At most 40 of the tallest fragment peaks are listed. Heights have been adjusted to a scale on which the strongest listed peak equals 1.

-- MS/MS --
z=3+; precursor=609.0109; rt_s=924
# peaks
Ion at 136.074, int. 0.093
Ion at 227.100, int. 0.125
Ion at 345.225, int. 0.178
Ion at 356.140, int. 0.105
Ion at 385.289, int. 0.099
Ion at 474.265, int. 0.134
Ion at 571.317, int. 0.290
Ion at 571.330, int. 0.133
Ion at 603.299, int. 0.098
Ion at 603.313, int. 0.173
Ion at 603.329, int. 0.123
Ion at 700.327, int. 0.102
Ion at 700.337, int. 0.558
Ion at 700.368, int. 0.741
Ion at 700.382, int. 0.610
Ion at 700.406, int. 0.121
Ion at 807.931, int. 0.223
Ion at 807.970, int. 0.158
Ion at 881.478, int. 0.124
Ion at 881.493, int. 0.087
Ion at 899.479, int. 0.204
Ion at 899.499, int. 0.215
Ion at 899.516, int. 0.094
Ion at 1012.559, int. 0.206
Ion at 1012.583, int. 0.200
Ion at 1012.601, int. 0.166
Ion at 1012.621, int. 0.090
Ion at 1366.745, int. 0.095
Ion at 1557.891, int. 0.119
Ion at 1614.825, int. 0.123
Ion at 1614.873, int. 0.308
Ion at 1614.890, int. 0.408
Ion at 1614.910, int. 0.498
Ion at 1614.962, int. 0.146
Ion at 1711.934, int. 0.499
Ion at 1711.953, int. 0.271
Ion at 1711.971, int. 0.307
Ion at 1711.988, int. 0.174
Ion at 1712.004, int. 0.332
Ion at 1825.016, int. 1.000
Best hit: IPGTVVRTSTIPEELGR 99%
PTMs: none
Elemental formula: C79H137N23O26
Monoisotopic mass: 1824.0105 Da
Error: +0.2 ppm
Share of listed intensity explained: 42%
Bonds covered: 8 of 16
Source protein: Probable phospholipid-transporting ATPase IIB (ATP9B, O43861)
Location: 445-461
Residues the ladder does not order: T4-T10, L15-R17
Peak assignments:
345.225 → y3+
474.265 → y4+
603.313 → y5+
700.368 → y6+
1557.891 → y14+
1614.873 → y15+
807.931 → y15++
1711.934 → y16+
571.317 → y16+++
1012.583 → b10+
603.329 → prec-NH3+++
1825.016 → prec+
356.140 → internal PEE

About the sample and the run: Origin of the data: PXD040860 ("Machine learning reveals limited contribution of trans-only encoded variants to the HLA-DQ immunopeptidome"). Sample from Homo sapiens. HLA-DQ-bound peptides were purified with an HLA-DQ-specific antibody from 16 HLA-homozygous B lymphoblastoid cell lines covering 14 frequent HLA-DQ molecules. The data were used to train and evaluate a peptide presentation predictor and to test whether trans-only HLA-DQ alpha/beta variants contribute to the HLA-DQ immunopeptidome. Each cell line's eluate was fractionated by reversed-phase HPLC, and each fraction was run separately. Sample conditions: run type: fraction series; strain: IHW09060; material: HLA-homozygous B lymphoblastoid cells; medium: RPMI with 15% fetal bovine serum and sodium pyruvate; extract: HLA-DQ-bound peptides (SPVL3 antibody affinity eluate); fraction: RP-HPLC fraction 20. Enzyme field: none; sample not digested. Acquisition instrument: TripleTOF 5600.